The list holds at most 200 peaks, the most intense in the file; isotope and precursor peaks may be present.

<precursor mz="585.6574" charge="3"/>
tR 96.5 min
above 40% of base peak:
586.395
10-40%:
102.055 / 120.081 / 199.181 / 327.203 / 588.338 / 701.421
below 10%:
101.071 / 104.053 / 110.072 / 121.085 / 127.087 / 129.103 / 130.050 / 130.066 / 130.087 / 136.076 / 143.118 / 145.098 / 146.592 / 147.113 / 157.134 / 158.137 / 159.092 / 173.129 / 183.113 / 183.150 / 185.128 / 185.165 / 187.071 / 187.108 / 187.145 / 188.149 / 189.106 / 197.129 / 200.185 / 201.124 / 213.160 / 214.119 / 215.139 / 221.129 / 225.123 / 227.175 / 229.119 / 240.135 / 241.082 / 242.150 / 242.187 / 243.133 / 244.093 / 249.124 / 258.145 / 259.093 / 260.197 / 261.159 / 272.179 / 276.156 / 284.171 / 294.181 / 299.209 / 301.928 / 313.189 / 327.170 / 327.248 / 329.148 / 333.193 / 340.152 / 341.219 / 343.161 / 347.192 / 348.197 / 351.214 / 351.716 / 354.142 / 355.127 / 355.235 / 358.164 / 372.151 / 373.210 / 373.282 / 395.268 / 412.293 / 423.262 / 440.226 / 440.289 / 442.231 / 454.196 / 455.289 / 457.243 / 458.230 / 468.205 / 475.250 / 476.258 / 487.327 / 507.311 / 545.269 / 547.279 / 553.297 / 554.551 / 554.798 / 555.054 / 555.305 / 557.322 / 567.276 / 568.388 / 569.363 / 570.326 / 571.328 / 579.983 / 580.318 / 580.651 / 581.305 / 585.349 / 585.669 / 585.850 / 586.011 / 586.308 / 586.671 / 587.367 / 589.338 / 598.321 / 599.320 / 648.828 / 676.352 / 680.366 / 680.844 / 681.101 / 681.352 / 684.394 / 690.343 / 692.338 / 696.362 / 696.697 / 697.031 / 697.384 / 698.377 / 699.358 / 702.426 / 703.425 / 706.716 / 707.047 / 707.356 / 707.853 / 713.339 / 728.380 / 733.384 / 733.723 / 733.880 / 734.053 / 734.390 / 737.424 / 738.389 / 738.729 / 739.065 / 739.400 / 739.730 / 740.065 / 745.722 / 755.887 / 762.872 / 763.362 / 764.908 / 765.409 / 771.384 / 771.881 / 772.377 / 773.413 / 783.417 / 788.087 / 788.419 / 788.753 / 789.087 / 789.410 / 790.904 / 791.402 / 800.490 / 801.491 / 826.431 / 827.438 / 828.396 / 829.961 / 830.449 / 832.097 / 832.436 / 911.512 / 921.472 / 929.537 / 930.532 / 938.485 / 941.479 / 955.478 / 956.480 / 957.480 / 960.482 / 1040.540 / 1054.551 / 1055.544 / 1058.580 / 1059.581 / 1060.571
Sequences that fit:
#1 LLQGGEVEEVILQAEK	near certain
Theoretical neutral mass: 1753.9462 Da
Precursor mass error: +2.4 ppm
Bonds covered: 12 of 15
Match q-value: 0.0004
Source protein: NADH dehydrogenase [ubiquinone] 1 alpha subcomplex subunit 5 (Ndufa5, Q9CPP6)
Location: 71-86
Organism: Mus musculus
Observed mass: 1753.950 Da
Specificity: one end was not made by the enzyme
Explained peaks:
701.421: y6
588.338: y5
102.055: immonium E
199.181: a2
147.113: y1
129.103: y1-H2O
101.071: immonium Q
227.175: b2
475.250: y4
702.426: y6 M+1
800.490: y7
347.192: y3
130.087: y1-NH3
955.478: b9
589.338: y5 M+1
929.537: y8
598.321: b6
697.384: b7
826.431: b8
801.491: y7 M+1
580.318: b6-H2O
458.230: y4-NH3
930.532: y8 M+1
579.983: parent-NH3³⁺
457.243: y4-H2O
244.093: int GGE
755.887: y14-H2O²⁺
355.235: b3
1058.580: y9
956.480: b9 M+1
258.145: y2-H2O
911.512: y8-H2O
1054.551: b10
570.326: y5-H2O
827.438: b8 M+1
764.908: y14²⁺
351.214: y6²⁺
703.425: y6 M+2
680.366: b7-NH3
1059.581: y9 M+1
372.151: int QGGE
599.320: b6 M+1
340.152: int EVE-H2O
343.161: int GGEV
276.156: y2
348.197: y3 M+1
358.164: int EVE
476.258: y4 M+1
313.189: int LQA
442.231: int LQAE
200.185: a2 M+1
329.148: int QAE
957.480: b9 M+2
571.328: y5-H2O M+1
765.409: y14²⁺ M+1
351.716: y6²⁺ M+1
455.289: int EVIL
684.394: y6-NH3

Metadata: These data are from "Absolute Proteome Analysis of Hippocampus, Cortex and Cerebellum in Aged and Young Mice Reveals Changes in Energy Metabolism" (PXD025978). Organism of origin: Mus musculus. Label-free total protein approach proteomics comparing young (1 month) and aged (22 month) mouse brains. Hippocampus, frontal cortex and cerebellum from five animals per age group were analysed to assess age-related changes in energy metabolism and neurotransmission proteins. Sample conditions: strain: C57BL/10J; extract: SDS lysate, MED FASP LysC and trypsin digest. Proteins were proteolysed with trypsin. The measurements used Q Exactive HF as the mass spectrometer and HCD for fragmentation.